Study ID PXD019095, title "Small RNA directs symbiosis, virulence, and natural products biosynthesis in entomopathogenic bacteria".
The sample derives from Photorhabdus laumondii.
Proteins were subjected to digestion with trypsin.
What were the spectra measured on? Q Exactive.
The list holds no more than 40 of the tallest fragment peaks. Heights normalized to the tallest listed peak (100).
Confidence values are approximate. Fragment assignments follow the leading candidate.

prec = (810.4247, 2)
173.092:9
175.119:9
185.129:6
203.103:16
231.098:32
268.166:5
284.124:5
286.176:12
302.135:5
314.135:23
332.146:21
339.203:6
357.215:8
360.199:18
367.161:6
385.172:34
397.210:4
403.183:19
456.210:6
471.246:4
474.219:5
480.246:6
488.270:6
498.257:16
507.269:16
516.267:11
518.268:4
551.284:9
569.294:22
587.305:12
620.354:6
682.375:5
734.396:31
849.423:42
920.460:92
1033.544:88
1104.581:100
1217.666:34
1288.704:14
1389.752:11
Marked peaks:
175.119 → y1
360.199 → y4
507.269 → y5
620.354 → y6
734.396 → y7
849.423 → y8
920.460 → y9
1033.544 → y10
1104.581 → y11
1217.666 → y12
1288.704 → y13
1389.752 → y14
231.098 → b2
332.146 → b3
403.183 → b4
516.267 → b5
587.305 → b6
314.135 → b3-H2O
385.172 → b4-H2O
498.257 → b5-H2O
569.294 → b6-H2O
682.375 → b7-H2O
203.103 → a2
488.270 → a5
173.092 → internal-TA
185.129 → internal-AL
268.166 → internal-TAL-H2O
284.124 → internal-ETA-H2O
286.176 → internal-TAL
302.135 → internal-ETA
357.215 → internal-TALA
Possible sequences:
1. TETALALADNLFGGAR 0.99
Formula: C70H114N20O24
Monoisotopic mass: 1618.8315 Da
Precursor error: +2.1 ppm
Cleavages seen: 12 of 15
Taxon: Photorhabdus laumondii
Precursor neutral mass: 1618.835 Da
Stretches of unproven order: T1-E2, G13-A15